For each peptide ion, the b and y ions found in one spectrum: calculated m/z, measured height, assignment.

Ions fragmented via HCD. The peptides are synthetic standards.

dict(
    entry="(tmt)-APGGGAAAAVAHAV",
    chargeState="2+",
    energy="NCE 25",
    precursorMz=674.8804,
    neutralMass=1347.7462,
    masses=np.array([301.207,326.182,397.219,496.288,512.303,567.325,580.822,616.341,640.362,711.399,782.436,853.473,952.541,1023.578,1048.553]),
    heights=np.array([15,22,11,3,7,6,69,100,1,2,3,6,11,27,7]),
    ann=["b1","y3","y4","y5","b4","y6","b12^2","b13^2","b6","b7","b8","b9","b10","b11","y13"]
)

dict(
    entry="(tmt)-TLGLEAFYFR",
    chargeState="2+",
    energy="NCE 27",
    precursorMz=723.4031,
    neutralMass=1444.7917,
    masses=np.array([175.119,322.187,331.218,444.302,485.251,501.323,614.407,703.356,743.450,814.487,832.399,945.483,961.556,1002.504,1115.588,1124.619,1271.687]),
    heights=np.array([87,14,73,64,9,14,25,100,89,43,15,9,39,39,30,29,16]),
    ann=["y1","y2","b1","b2","y3","b3","b4","y5","b5","b6","y6","y7","b7","y8","y9","b8","b9"]
)

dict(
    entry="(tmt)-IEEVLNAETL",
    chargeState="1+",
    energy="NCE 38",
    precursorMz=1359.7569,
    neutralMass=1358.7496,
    masses=np.array([233.150,343.254,472.297,601.339,700.408,813.492,927.535,998.572,1127.615]),
    heights=np.array([1,21,35,100,49,22,19,6,4]),
    ann=["y2","b1","b2","b3","b4","b5","b6","b7","b8"]
)

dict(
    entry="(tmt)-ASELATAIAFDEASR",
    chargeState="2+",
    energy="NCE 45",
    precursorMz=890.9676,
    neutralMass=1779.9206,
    masses=np.array([175.119,262.151,301.207,333.188,388.239,462.231,517.282,577.258,630.366,701.403,724.326,795.363,802.451,873.488,908.447,979.484,986.572,1080.532,1151.569,1264.653]),
    heights=np.array([69,15,51,46,40,90,100,7,52,39,3,6,24,20,3,4,4,3,3,3]),
    ann=["y1","y2","b1","y3","b2","y4","b3","y5","b4","b5","y6","y7","b6","b7","y8","y9","b8","y10","y11","y12"]
)

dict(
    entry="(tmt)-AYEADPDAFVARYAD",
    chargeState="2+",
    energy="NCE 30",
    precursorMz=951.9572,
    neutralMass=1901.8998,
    masses=np.array([301.207,368.145,464.271,524.246,593.313,595.283,664.350,694.352,768.388,779.377,841.420,849.920,885.438,912.457,991.457,1062.494,1124.537,1209.562,1239.564,1308.631,1310.601,1439.644,1602.707]),
    heights=np.array([18,1,9,2,15,3,7,2,9,100,2,4,12,39,23,5,68,3,2,2,4,2,3]),
    ann=["b1","y3","b2","y4","b3","y5","b4","y6","b12^2","b5","y7","b13^2","b14^2","y8","b7","b8","y10","b9","y11","b10","y12","y13","y14"]
)

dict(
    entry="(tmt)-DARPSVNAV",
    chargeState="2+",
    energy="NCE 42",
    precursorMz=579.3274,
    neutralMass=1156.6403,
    masses=np.array([118.086,189.123,303.166,335.198,345.197,378.714,416.234,428.248,485.269,520.788,572.335,586.320,742.421,756.420,813.458,855.489,969.531]),
    heights=np.array([8,10,4,1,36,12,9,5,44,14,7,11,2,2,100,5,5]),
    ann=["y1","y2","y3","b4^2","b1","b5^2","b2","b6^2","b7^2","b8^2","b3","y6","y7","b5","y8","b6","b7"]
)

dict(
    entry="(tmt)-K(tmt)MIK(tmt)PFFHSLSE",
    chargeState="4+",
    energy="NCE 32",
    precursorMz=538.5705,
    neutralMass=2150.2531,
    masses=np.array([148.060,235.092,294.218,348.177,396.942,416.280,478.315,527.338,572.267,573.025,594.909,602.035,639.730,668.741,716.969,790.504]),
    heights=np.array([10,25,3,1,6,1,19,100,1,51,4,39,4,3,3,5]),
    ann=["y1","y2","b1^2","y3","b4^3","b3^2","b6^3","b7^3","y5","b8^3","b4^2","b9^3","b10^3","b11^3","b6^2","b7^2"]
)

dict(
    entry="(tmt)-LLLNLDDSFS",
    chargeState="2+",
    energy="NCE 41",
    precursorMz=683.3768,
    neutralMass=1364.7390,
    masses=np.array([253.118,343.254,456.338,569.422,683.465,796.549,911.576,1026.603,1113.635]),
    heights=np.array([7,43,82,61,100,11,15,23,4]),
    ann=["y2","b1","b2","b3","b4","b5","b6","b7","b8"]
)

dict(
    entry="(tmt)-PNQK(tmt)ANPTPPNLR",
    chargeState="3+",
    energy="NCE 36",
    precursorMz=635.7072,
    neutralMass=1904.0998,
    masses=np.array([175.119,288.203,298.679,402.246,441.266,463.795,499.313,556.335,569.324,596.352,604.861,655.385,668.899,697.399,732.928,752.438,789.949,794.452,809.459,866.001,908.495,979.532,1309.763]),
    heights=np.array([59,6,5,3,6,22,34,100,7,53,7,74,7,8,6,3,6,60,17,30,19,16,7]),
    ann=["y1","y2","y5^2","y3","b2","b4^2","b5^2","b6^2","b3","y5","b7^2","b8^2","y10^2","y6","y11^2","b10^2","y12^2","y7","b11^2","b12^2","y8","y9","b8"]
)

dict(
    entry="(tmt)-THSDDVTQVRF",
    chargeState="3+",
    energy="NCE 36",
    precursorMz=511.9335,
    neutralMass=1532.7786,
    masses=np.array([166.086,234.642,278.158,322.187,331.218,335.672,393.185,421.256,442.719,468.277,493.243,549.314,555.309,650.362,670.336,749.430,785.363,864.457,884.431,979.484,1066.516]),
    heights=np.array([6,26,14,7,16,44,100,13,4,29,1,25,3,82,9,24,33,26,2,13,6]),
    ann=["y1","b2^2","b3^2","y2","b1","b4^2","b5^2","y3","b6^2","b2","b7^2","y4","b3","y5","b4","y6","b5","y7","b6","y8","y9"]
)

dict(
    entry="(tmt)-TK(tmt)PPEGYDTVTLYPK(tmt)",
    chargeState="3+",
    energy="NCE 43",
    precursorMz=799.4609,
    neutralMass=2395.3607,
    masses=np.array([237.168,331.218,344.742,376.276,393.268,473.328,506.316,534.826,616.358,636.392,664.869,673.871,688.476,724.395,749.476,773.930,824.453,850.524,1011.624,1068.645,1346.736]),
    heights=np.array([4,7,10,30,3,100,15,8,5,16,3,52,15,17,4,5,2,6,2,1,2]),
    ann=["y2^2","b1","b2^2","y1","b3^2","y2","b5^2","b6^2","b7^2","y3","y9^2","b8^2","b2","b9^2","y4","b10^2","b11^2","y5","b5","b6","b8"]
)

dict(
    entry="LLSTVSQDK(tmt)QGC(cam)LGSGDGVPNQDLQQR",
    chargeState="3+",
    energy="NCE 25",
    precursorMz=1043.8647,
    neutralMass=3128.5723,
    masses=np.array([175.119,227.175,303.178,431.236,499.754,514.324,544.320,901.449,988.501,998.501,1017.012,1066.546,1154.591,1201.090,1265.119,1308.635,1326.640,1470.693]),
    heights=np.array([4,4,4,4,22,4,4,4,7,100,7,19,11,4,7,19,4,7]),
    ann=["y1","b2","y2","y3","y8^2","b5","y4","y7","b17^2","y8","b18^2","b19^2","y10","y20^2","y21^2","y22^2","y12","y14"]
)

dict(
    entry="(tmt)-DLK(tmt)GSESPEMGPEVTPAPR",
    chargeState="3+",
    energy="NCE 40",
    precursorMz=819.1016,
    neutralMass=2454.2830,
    masses=np.array([175.119,272.172,343.209,345.197,408.273,440.262,458.281,480.300,541.309,544.821,588.337,636.864,640.378,701.385,766.905,795.416,815.539,843.942,866.473,908.464,923.495,1054.535,1088.635,1175.667,1183.578,1280.630,1367.662]),
    heights=np.array([45,23,7,89,17,68,18,28,32,73,57,13,37,100,18,39,14,9,32,20,53,32,16,12,8,23,10]),
    ann=["y1","y2","y3","b1","b3^2","y4","b2","b5^2","y5","b6^2","b7^2","b8^2","y6","b9^2","b10^2","b11^2","b3","b12^2","y8","b13^2","y9","y10","b6","b7","y11","y12","y13"]
)